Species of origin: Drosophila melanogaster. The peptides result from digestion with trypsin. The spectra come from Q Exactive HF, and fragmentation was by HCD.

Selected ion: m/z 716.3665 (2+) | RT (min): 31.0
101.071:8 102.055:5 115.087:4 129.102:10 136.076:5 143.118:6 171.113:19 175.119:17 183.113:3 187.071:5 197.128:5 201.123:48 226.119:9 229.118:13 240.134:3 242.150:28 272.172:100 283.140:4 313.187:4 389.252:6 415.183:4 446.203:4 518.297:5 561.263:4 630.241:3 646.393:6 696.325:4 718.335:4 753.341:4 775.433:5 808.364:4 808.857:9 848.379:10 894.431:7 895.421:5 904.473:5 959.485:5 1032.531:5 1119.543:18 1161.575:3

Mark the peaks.
101.071 -> imm Q; 136.076 -> imm Y; 143.118 -> a2; 171.113 -> b2; 175.119 -> y1; 183.113 -> internal-IS-H2O; 201.123 -> internal-IS; 226.119 -> internal-PQ; 240.134 -> internal-AAP; 242.150 -> b3; 272.172 -> y2; 283.140 -> internal-PQG; 313.187 -> b4; 446.203 -> internal-PQGY; 561.263 -> y5; 894.431 -> y8; 1119.543 -> y10

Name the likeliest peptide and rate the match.
VAAAPQGYISSDPR (confidence 0.99)

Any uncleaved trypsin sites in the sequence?
No missed sites.

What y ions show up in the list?
y1, y2, y5, y8 and y10.

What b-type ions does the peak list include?
b2, b3 and b4.